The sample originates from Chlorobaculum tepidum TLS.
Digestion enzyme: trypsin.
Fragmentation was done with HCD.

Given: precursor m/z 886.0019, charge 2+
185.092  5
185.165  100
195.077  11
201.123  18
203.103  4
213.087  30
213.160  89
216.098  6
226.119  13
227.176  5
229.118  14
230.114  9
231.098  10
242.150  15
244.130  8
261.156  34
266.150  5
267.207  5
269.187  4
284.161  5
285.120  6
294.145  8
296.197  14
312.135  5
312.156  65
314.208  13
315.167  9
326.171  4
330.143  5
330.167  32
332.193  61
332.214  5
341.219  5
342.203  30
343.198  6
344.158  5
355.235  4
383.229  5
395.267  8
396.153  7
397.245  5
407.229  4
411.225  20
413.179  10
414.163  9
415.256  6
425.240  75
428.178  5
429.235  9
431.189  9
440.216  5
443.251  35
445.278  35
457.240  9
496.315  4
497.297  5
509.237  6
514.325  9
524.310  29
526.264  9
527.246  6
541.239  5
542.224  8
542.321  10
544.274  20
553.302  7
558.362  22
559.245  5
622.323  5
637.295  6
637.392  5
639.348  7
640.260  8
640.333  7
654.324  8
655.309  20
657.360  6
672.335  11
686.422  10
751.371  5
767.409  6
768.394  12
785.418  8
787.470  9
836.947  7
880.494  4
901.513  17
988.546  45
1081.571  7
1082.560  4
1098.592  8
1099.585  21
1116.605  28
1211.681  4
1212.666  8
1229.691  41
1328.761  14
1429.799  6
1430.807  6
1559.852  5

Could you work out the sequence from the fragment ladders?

Precursor: m/z 886.0019; charge: 2+; neutral mass: 1769.989 Da.

From the C-terminus, the y series, with water plus one proton (19.018) as its origin:
y2 261.156: +242.138 = a gap that fits E + L/I, or K + N (order open)
y3 332.193: +71.037 = A
y4 445.278: +113.085 = L/I
y5 558.362: +113.084 = L/I
y6 686.422: +128.060 = Q
y7 787.470: +101.048 = T
y8 901.513: +114.043 = N
y9 988.546: +87.033 = S
y10 1116.605: +128.059 = Q
y11 1229.691: +113.086 = L/I
y12 1328.761: +99.070 = V
y13 1429.799: +101.038 = T
MH+ exceeds the last y ion by 341.20, corresponding to a gap of unknown composition

b ions read from the N-terminal end; the starting point is a proton (1.007):
b2 213.160: +212.153 = a gap that fits L/I + V (order open)
b3 342.203: +129.043 = E
b4 443.251: +101.048 = T
b5 542.321: +99.070 = V

What the steps support is (212.153 Da)ETVLQSNTQLLA(242.138 Da); they leave the rest open. Mass does not tell L from I, so L stands for either.

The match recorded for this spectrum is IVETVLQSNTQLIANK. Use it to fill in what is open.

212.153 = IV (calculated 212.152)
242.138 = NK (calculated 242.138)
Peptide mass: 1769.989 Da (calculated).

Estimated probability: 0.99
Annotated peaks:
185.165 → a2+
201.123 → int. TV
203.103 → int. ET-CO
213.087 → int. ET-H2O
213.160 → b2+
216.098 → int. QS
227.176 → int. LI
229.118 → int. VE
230.114 → int. TQ
231.098 → int. ET
242.150 → int. LQ
244.130 → y2-NH3+
261.156 → y2+
312.156 → int. VET-H2O
314.208 → a3+
315.167 → y3-NH3+
330.143 → int. QSN
330.167 → int. VET
332.193 → y3+
341.219 → int. VLQ
342.203 → b3+
343.198 → int. TQL
344.158 → int. NTQ
355.235 → int. QLI
415.256 → a4+
425.240 → b4-H2O+
429.235 → int. VETV
431.189 → int. QSNT
443.251 → b4+
445.278 → y4+
457.240 → int. NTQL
514.325 → a5+
524.310 → b5-H2O+
542.321 → b5+
558.362 → y5+
637.392 → b6-H2O+
686.422 → y6+
787.470 → y7+
901.513 → y8+
988.546 → y9+
1098.592 → y10-H2O+
1099.585 → y10-NH3+
1116.605 → y10+
1211.681 → y11-H2O+
1212.666 → y11-NH3+
1229.691 → y11+
1328.761 → y12+
1429.799 → y13+
1430.807 → y13+ iso1